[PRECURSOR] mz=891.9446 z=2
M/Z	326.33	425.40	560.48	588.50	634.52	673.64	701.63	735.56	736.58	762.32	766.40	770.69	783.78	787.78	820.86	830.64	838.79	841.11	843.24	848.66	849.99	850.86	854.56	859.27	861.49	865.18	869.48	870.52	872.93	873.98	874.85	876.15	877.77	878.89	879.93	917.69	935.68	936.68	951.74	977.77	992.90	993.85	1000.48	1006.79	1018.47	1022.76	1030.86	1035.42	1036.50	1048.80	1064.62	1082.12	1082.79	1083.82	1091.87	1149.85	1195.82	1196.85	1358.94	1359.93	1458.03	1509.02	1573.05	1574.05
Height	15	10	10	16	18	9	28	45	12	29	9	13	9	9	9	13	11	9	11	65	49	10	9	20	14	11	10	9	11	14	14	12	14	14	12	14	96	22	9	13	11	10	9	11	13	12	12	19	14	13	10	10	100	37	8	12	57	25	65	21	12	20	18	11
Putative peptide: PLDVYLFSLTDEDQK
P(correct): 99%
PTMs: none | Intensity explained: 62% | Backbone bonds with an ion: 10 of 14 | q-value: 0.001 | Neutral mass: 1781.875 Da | Stretches of unproven order: P1-L2, D11-D13, Q14-K15
Fragment assignments:
326.33 b3
425.40 b4
560.48 a5
588.50 b5
634.52 y5
673.64 a6
701.63 b6
735.56 y6
736.58 y6 13C
830.64 b7-H2O or y7-H2O
848.66 y7
917.69 b8-H2O or y8-H2O
935.68 y8
936.68 y8 13C
1030.86 b9-H2O
1048.80 b9
1082.79 y9
1083.82 y9 13C
1149.85 b10
1195.82 y10
1196.85 y10 13C
1358.94 y11
1359.93 y11 13C
1458.03 y12
1509.02 b13
1573.05 y13
1574.05 y13 13C

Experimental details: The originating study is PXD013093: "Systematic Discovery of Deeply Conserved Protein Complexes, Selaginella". Sample: Selaginella moellendorffii. The sample: run type: fraction series; material: green tissue; extract: native protein extract, size exclusion chromatography; fraction: SEC fraction 26. The peptides result from digestion with trypsin. The data come from Orbitrap Fusion Lumos. Expect fragment mass errors of up to 0.5 m/z.